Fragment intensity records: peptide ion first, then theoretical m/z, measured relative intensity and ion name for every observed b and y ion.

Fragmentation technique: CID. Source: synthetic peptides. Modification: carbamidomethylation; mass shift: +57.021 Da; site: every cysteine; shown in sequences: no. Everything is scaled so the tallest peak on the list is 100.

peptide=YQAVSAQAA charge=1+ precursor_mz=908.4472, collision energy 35
289.151:1.00% [y3+]
292.129:2.00% [b2+]
363.166:5.00% [b3+]
447.220:7.00% [y5+]
462.235:9.00% [b4+]
546.288:7.00% [y6+]
549.267:6.00% [b5+]
617.325:8.00% [y7+]
620.304:27.00% [b6+]
748.362:50.00% [b7+]
819.400:100.00% [b8+]

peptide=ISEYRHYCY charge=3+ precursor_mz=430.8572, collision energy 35
182.081:13.00% [y1+]
201.123:2.00% [b2+]
342.112:3.00% [y2+]
393.698:2.00% [b6++]
475.230:2.00% [b7++]
481.203:5.00% [y6++]
505.175:2.00% [y3+]
545.724:17.00% [y7++]
555.245:11.00% [b8++]
589.240:100.00% [y8++]

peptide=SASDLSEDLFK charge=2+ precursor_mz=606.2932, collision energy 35
246.108:4.00% [b3+]
294.181:11.00% [y2+]
361.135:8.00% [b4+]
407.265:5.00% [y3+]
426.229:2.00% [y7++]
474.219:32.01% [b5+]
522.292:12.00% [y4+]
527.259:36.01% [y9++]
561.251:10.00% [b6+]
562.777:3.00% [y10++]
651.335:26.00% [y5+]
690.294:4.00% [b7+]
738.367:100.00% [y6+]
805.321:4.00% [b8+]
851.451:26.00% [y7+]
918.405:9.00% [b9+]
966.478:17.00% [y8+]
1053.510:62.01% [y9+]
1065.474:10.00% [b10+]

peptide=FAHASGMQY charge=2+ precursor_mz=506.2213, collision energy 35
182.081:36.01% [y1+]
310.140:13.00% [y2+]
351.655:4.00% [b7++]
356.172:4.00% [b3+]
415.684:100.00% [b8++]
427.209:5.00% [b4+]
441.180:3.00% [y3+]
514.241:5.00% [b5+]
571.262:4.00% [b6+]
585.234:3.00% [y5+]
656.271:3.00% [y6+]
702.303:50.00% [b7+]
793.330:1.00% [y7+]
830.361:99.02% [b8+]

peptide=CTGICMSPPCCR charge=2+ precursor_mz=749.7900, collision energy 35
262.086:3.00% [b2+]
319.107:4.00% [b3+]
335.150:3.00% [y2+]
432.191:6.00% [b4+]
495.180:2.00% [y3+]
534.198:2.00% [y8++]
590.740:1.00% [y9++]
592.222:12.00% [b5+]
619.251:3.00% [y10++]
669.775:3.00% [y11++]
689.286:100.00% [y5+]
723.262:11.00% [b6+]
776.318:31.01% [y6+]
810.294:23.00% [b7+]
907.347:15.00% [b8+]
1004.400:1.00% [b9+]
1067.389:34.01% [y8+]
1164.430:2.00% [b10+]
1180.473:1.00% [y9+]
1237.495:6.00% [y10+]
1324.461:2.00% [b11+]

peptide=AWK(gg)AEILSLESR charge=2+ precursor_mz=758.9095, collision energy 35
258.124:3.00% [b2+]
262.151:10.00% [y2+]
391.194:12.00% [y3+]
500.262:62.01% [b3+]
504.278:16.00% [y4+]
507.274:1.00% [b8++]
571.299:17.00% [b4+]
591.310:52.98% [y5+]
628.338:3.00% [b10++]
630.351:87.99% [y10++]
671.854:4.00% [b11++]
700.341:17.00% [b5+]
704.394:49.00% [y6+]
723.391:14.00% [y11++]
813.425:24.00% [b6+]
817.478:31.01% [y7+]
926.509:32.01% [b7+]
946.520:43.99% [y8+]
1013.541:9.00% [b8+]
1017.557:100.00% [y9+]
1126.625:10.00% [b9+]
1255.668:8.00% [b10+]
1259.695:10.00% [y10+]
1342.700:2.00% [b11+]

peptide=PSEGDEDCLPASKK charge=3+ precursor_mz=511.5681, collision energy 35
185.092:4.00% [b2+]
217.142:2.00% [y4++]
265.668:22.00% [y5++]
275.208:2.00% [y2+]
314.135:3.00% [b3+]
322.211:3.00% [y6++]
362.240:3.00% [y3+]
371.156:4.00% [b4+]
402.226:18.01% [y7++]
433.277:8.00% [y4+]
459.739:10.00% [y8++]
486.183:24.00% [b5+]
524.261:10.00% [y9++]
530.330:100.00% [y5+]
581.774:4.00% [y10++]
610.285:15.00% [y11++]
615.226:7.00% [b6+]
643.414:17.00% [y6+]
674.806:28.00% [y12++]
693.796:2.00% [b13++]
718.322:66.99% [y13++]
730.253:15.00% [b7+]
803.444:5.00% [y7+]
890.283:18.99% [b8+]
1003.367:6.00% [b9+]

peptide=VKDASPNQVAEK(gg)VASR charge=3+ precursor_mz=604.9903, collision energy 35
175.119:2.00% [y1+]
228.171:10.00% [b2+]
262.151:16.00% [y2+]
299.663:2.00% [b6++]
333.188:24.00% [y3+]
337.701:6.00% [y5++]
343.198:11.00% [b3+]
356.685:3.00% [b7++]
402.222:12.00% [y6++]
414.235:7.00% [b4+]
420.714:12.00% [b8++]
432.257:30.00% [y4+]
437.741:12.00% [y7++]
470.248:14.00% [b9++]
487.275:4.00% [y8++]
501.267:18.01% [b5+]
505.767:6.00% [b10++]
551.304:3.00% [y9++]
570.288:7.00% [b11++]
598.320:5.00% [b6+]
656.852:46.00% [y11++]
674.394:21.00% [y5+]
691.357:24.00% [b12++]
700.368:42.99% [y12++]
712.362:9.00% [b7+]
735.887:35.01% [y13++]
740.891:12.00% [b13++]
776.410:31.01% [b14++]
793.400:100.00% [y14++]
803.437:32.01% [y6+]
819.926:10.00% [b15++]
840.421:17.00% [b8+]
857.448:7.00% [y15++]
874.474:56.98% [y7+]
939.489:13.00% [b9+]
973.543:9.00% [y8+]
1010.527:6.00% [b10+]
1101.601:2.00% [y9+]
1139.569:4.00% [b11+]

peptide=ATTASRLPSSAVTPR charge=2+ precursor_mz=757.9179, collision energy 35
272.172:8.00% [y2+]
345.177:2.00% [b4+]
373.219:7.00% [y3+]
399.727:7.00% [b8++]
407.725:1.00% [y8++]
432.209:2.00% [b5+]
443.243:1.00% [b9++]
464.267:1.00% [y9++]
472.288:5.00% [y4+]
486.759:1.00% [b10++]
522.278:3.00% [b11++]
542.317:6.00% [y10++]
543.325:8.00% [y5+]
571.812:10.00% [b12++]
585.833:6.00% [y11++]
588.310:29.00% [b6+]
621.352:9.00% [y12++]
622.336:4.00% [b13++]
630.357:6.00% [y6+]
670.862:2.00% [b14++]
671.875:8.00% [y13++]
701.394:13.00% [b7+]
717.389:8.00% [y7+]
722.399:6.00% [y14++]
798.447:3.00% [b8+]
814.442:100.00% [y8+]
885.479:3.00% [b9+]
927.526:47.00% [y9+]
972.511:5.00% [b10+]
1043.548:14.00% [b11+]
1142.616:30.00% [b12+]
1243.664:43.99% [b13+]
1340.717:4.00% [b14+]